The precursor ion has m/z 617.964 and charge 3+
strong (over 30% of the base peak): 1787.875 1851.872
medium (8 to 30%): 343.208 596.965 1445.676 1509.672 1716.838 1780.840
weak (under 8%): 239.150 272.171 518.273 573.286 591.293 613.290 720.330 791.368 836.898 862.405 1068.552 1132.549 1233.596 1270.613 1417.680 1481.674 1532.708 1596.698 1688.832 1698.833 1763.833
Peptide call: VRFDSDAASQRM(+15.99)EPRA
Certainty: good, 90%
Modifications: oxidation on M12
Chemical formula: C75H122N26O27S
Intensity explained: 53%
Taxon: Homo sapiens
Measured neutral mass: 1850.870 Da
Labelled peaks: 239.150 b2-NH3+; 343.208 y3+; 518.273 b4+; 720.330 b6+; 791.368 b7+; 862.405 b8+; 1068.552 y10-CH4SO+; 1132.549 y10+; 1233.596 b11+; 1270.613 y12-CH4SO+; 1445.676 b13-CH4SO+; 1481.674 a13+; 1509.672 b13+; 1532.708 y14-CH4SO+; 1596.698 y14+; 1698.833 b15-CH4SO+; 1851.872 p+

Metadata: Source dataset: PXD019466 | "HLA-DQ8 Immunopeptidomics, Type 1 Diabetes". Sample from Homo sapiens. Sample details: material: B lymphoblastoid cells (EBV-transformed), HLA-DQ8 immunopurified peptides; extract: anti-HLA-DQ immunoaffinity, acid elution. These peptides were analyzed without prior protease digestion. Acquired on Orbitrap Fusion.